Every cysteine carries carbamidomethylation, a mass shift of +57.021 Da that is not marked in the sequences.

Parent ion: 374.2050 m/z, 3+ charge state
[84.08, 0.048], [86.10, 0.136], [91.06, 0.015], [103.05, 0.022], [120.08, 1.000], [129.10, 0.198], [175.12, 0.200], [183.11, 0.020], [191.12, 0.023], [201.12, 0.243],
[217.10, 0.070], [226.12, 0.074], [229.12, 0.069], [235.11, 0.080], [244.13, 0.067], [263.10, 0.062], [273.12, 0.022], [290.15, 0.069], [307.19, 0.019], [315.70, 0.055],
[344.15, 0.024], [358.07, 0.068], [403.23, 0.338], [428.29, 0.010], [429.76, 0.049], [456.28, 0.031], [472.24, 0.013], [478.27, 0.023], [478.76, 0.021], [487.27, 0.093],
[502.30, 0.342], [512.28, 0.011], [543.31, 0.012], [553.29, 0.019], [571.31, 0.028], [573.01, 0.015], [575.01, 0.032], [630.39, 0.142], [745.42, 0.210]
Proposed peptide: FDLDKVIDR
Confidence: firm
Precursor mass error: +0.7 ppm | Matched intensity: 84% | Taxon: Sordaria macrospora | Measured neutral mass: 1119.593 Da | Peptide ends: one end was not made by the enzyme
Interpreted peaks: 120.08: immonium F | 502.30: y4 | 403.23: y3 | 201.12: DL-CO internal | 745.42: y6 | 175.12: y1 | 630.39: y5 | 86.10: immonium L/I | 487.27: y8++ | 235.11: a2 | 290.15: y2 | 229.12: DL internal | 244.13: DK internal | 263.10: b2 | 315.70: y5++ | 429.76: y7++ | 84.08: immonium K-NH3 | 456.28: LDKV internal | 344.15: DLD internal | 478.27: y8-H2O++ | 273.12: y2-NH3 | 478.76: y8-NH3++ | 307.19: y5-NH3++ | 472.24: DLDK internal

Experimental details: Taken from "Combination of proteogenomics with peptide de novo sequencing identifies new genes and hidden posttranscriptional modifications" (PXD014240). Organism: Sordaria macrospora. Conditions of this sample: strain: R19027 (wild type); genotype: wild type; genome: PRJNA391581; material: mycelium; time: 7 days; medium: BMM liquid medium; method: trypsin digestion, pH 8. Digestion protease: trypsin.